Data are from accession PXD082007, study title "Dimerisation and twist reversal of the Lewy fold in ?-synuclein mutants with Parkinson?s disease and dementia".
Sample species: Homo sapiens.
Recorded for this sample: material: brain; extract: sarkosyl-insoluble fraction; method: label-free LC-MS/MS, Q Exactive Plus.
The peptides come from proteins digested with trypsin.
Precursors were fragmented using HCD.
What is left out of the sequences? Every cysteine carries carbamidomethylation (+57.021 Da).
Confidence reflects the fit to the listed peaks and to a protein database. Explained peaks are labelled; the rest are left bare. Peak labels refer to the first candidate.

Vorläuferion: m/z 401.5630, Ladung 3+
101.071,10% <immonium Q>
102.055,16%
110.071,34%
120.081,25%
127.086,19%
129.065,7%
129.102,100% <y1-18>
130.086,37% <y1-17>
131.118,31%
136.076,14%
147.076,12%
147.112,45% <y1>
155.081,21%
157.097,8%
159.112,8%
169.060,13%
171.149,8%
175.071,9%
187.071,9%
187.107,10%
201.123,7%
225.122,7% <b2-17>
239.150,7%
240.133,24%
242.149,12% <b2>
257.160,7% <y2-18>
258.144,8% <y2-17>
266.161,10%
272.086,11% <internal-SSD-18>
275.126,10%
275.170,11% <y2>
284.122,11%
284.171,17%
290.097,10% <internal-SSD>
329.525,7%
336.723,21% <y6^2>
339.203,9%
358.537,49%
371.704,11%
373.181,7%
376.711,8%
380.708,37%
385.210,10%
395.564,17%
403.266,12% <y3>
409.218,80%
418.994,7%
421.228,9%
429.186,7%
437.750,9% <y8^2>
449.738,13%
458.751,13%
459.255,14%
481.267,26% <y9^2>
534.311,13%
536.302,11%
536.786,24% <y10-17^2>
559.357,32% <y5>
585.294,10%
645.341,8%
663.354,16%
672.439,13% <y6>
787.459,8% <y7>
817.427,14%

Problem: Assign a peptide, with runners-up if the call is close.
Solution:
1) LQSSDLGVKQK	99%
Likely co-fragmented peptide: EGVVGPELHHK (3+, m/z 401.22): 187.071 b2; 284.171 y2; 385.210 b4; 421.228 y3; 534.311 y4; 663.354 y5; 817.427 y7